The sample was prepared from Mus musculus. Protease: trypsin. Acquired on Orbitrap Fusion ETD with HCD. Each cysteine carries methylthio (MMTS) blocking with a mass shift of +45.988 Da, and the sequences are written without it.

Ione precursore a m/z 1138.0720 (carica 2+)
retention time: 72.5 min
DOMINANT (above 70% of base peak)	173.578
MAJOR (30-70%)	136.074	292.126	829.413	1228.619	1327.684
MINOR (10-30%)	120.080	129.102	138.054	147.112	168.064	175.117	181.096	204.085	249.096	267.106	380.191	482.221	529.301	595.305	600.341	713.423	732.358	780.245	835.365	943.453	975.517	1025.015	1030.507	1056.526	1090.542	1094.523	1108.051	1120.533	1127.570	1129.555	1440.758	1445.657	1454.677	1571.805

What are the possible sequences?
LM[Oxidation]NESLMLVTALNPHIGYDK 0.90; else LMNESLM[Oxidation]LVTALNPHIGYDK 0.10
The peaks do not settle the modification site.

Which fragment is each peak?
y1-18 = 129.102, immonium Y = 136.074, y1 = 147.112, y4 = 482.221, y5 = 595.305, y6 = 732.358, y7 = 829.413, b7 = 835.365, y8 = 943.453, y9 = 1056.526, y10 = 1127.570, parent-17^2 = 1129.555, y11 = 1228.619, y12 = 1327.684, y13 = 1440.758, y14 = 1571.805

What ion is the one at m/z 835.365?
Peak m/z 835.365 -> b7: the first 7 residues (LMNESLM), charge 1+.